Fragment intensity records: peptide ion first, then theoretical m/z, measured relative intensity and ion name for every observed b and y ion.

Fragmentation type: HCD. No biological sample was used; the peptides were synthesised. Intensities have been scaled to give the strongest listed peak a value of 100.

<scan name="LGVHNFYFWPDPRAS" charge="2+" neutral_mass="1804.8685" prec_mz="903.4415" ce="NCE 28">
<productMz>1399.6429 1376.6422 1285.6000 1164.5625 1138.5316 978.4832 975.4683 831.4148 828.3999 815.4017 768.8546 668.3515 642.3206 545.2678 521.2831 430.2408 407.2401</productMz>
<I>5 16 4 9 5 8 5 6 5 1 6 7 7 2 6 100 5</I>
<annotation>"y11" "b11" "y10" "b9" "y9" "b8" "y8" "b7" "y7" "b13^2" "y12^2" "b6" "y6" "y5" "b5" "y4" "b4"</annotation>
</scan>

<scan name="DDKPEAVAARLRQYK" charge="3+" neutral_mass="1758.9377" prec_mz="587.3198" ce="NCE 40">
<productMz>765.4492 707.4199 701.4017 652.8753 594.3358 588.3540 552.8354 503.3012 438.2347 310.1761 231.0612 147.1128</productMz>
<I>3 3 100 13 1 20 3 2 2 4 2 10</I>
<annotation>"y13^2" "y5" "y12^2" "y11^2" "y4" "y10^2" "y9^2" "y8^2" "y3" "y2" "b2" "y1"</annotation>
</scan>

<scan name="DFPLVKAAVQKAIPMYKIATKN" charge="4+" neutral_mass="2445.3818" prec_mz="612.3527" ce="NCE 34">
<productMz>1065.5762 987.5821 968.5234 938.0479 874.0004 842.4771 838.4818 837.4828 771.4399 753.4291 728.7694 700.4028 696.4185 691.4138 689.3998 674.4196 658.7238 634.8717 625.7010 625.3523 589.8337 583.0027 572.3079 546.3246 533.2917 473.2395 433.2405 419.2451 362.2034 360.1554 337.7134 273.6659 263.1026 261.1557 133.0608</productMz>
<I>62 4 4 8 12 4 12 17 4 8 54 4 17 17 17 38 25 8 25 12 12 8 8 46 100 8 46 4 21 25 17 4 50 29 96</I>
<annotation>"y9" "y18^2" "y8" "y17^2" "y16^2" "b8" "y15^2" "y7" "b7" "y13^2" "y20^3" "b6" "y19^3" "b13^2" "y12^2" "y6" "y18^3" "b12^2" "y17^3" "y11^2" "y10^2" "y16^3" "b5" "y5" "y9^2" "b4" "y4" "y7^2" "y3" "b3" "y6^2" "y5^2" "b2" "y2" "y1"</annotation>
</scan>

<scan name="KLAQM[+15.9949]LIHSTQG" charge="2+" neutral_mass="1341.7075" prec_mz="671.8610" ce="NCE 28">
<productMz>1214.6198 1139.6241 1101.5358 1038.5764 951.5444 902.4400 814.4855 755.4046 701.4014 642.3206 634.3450 607.8135 570.3157 529.2365 519.7919 476.2758 392.1776 313.2234 305.1456 242.1863 204.0979</productMz>
<I>26 21 47 26 58 11 58 16 16 16 100 11 47 74 47 53 26 11 32 26 58</I>
<annotation>"y11" "b10" "y10" "b9" "b8" "y8" "b7" "y7" "b6" "y6" "b11^2" "y11^2" "b10^2" "y5" "b9^2" "b8^2" "y4" "b3" "y3" "b2" "y2"</annotation>
</scan>

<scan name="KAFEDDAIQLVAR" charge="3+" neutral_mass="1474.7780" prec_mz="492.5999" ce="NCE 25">
<productMz>1018.4840 890.4254 777.3414 706.3043 699.4512 591.2773 586.3671 566.2877 509.7456 476.2504 458.3085 445.7163 389.1743 353.6558 350.2292 345.2245 293.6872 246.1561 229.6579 175.1190</productMz>
<I>10 28 100 13 5 2 85 3 8 2 65 7 7 2 9 38 15 14 4 5</I>
<annotation>"b9" "b8" "b7" "b6" "y6" "b5" "y5" "b10^2" "b9^2" "b4" "y4" "b8^2" "b7^2" "b6^2" "y6^2" "y3" "y5^2" "y2" "y4^2" "y1"</annotation>
</scan>

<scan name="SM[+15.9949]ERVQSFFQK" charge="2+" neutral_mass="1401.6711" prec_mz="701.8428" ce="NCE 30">
<productMz>1256.5729 1128.5143 981.4459 883.4672 834.3774 747.3454 656.3402 619.2868 564.7607 520.2184 491.2266 422.2398 417.6924 275.1714 235.0747 147.1128</productMz>
<I>55 95 100 5 30 40 25 15 5 10 10 40 20 45 5 75</I>
<annotation>"b10" "b9" "b8" "y7" "b7" "b6" "y5" "b5" "b9^2" "b4" "b8^2" "y3" "b7^2" "y2" "b2" "y1"</annotation>
</scan>

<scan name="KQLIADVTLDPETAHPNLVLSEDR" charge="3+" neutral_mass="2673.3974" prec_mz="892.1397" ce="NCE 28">
<productMz>1250.6488 1209.6292 1179.6117 1153.0872 1097.6201 1096.5452 1061.0266 1042.5527 1003.5131 982.5931 953.9789 945.5000 903.4550 846.9130 816.9332 789.3995 768.4614 718.3730 676.3519 669.3930 619.3046 590.3094 554.3661 521.7800 506.2205 483.3289 370.2449 290.1459 257.1608 175.1190</productMz>
<I>6 17 9 17 23 31 14 54 14 3 23 3 9 11 11 100 9 3 6 9 6 11 9 3 3 14 14 9 9 14</I>
<annotation>"y11" "y22^2" "y10" "y21^2" "b10" "y20^2" "y19^2" "y9" "y18^2" "b9" "y17^2" "y8" "y16^2" "y15^2" "b15^2" "y14^2" "b7" "y6" "y12^2" "b6" "y5" "y10^2" "b5" "y9^2" "y4" "b4" "b3" "y2" "b2" "y1"</annotation>
</scan>